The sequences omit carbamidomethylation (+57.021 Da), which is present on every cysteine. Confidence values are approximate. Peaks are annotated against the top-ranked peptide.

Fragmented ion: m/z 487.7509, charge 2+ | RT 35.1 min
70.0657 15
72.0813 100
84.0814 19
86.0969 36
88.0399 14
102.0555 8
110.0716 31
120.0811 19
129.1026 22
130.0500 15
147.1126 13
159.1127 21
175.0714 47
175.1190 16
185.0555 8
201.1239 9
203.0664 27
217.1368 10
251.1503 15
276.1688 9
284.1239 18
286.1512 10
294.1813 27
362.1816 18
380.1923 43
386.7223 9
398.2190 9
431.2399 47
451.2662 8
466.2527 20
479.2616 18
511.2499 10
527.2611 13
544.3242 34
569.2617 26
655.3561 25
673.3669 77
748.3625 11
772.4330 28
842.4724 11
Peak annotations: [(147.1126, "y1 +K"), (294.1813, "y2 +F"), (431.2399, "y3 +H"), (544.3242, "y4 +L"), (673.3669, "y5 +E"), (772.4330, "y6 +V"), (386.7223, "y6^2"), (203.0664, "b2 +DS"), (129.1026, "y1-18"), (276.1688, "y2-18"), (655.3561, "y5-18"), (185.0555, "b2-18"), (284.1239, "b3-18"), (88.0399, "a1"), (175.0714, "a2"), (251.1503, "int LH"), (362.1816, "int ELH-18"), (380.1923, "int ELH"), (398.2190, "int LHF"), (479.2616, "int VELH"), (527.2611, "int ELHF"), (72.0813, "immonium V"), (84.0814, "immonium K-17"), (86.0969, "immonium L/I"), (102.0555, "immonium E"), (110.0716, "immonium H"), (120.0811, "immonium F")]
Ranking:
* DSVELHFK (prob. 99%)
Elemental formula: C44H67N11O14
Calculated mass: 973.4869 Da
Error: +0.4 ppm
Bond coverage: 6 of 7
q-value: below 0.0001
From protein: Urocanate reductase (FUT82_04145, A0A0B7GRK1)
Residues: 201-208
Measured neutral mass: 973.487 Da
Residues the ladder does not order: D1-S2

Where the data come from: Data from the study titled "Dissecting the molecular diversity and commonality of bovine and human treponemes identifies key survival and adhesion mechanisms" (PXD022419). Conditions of this sample: organism: Treponema phagedenis; material: cell pellet. Digestion: trypsin. The instrument in this experiment was Q Exactive.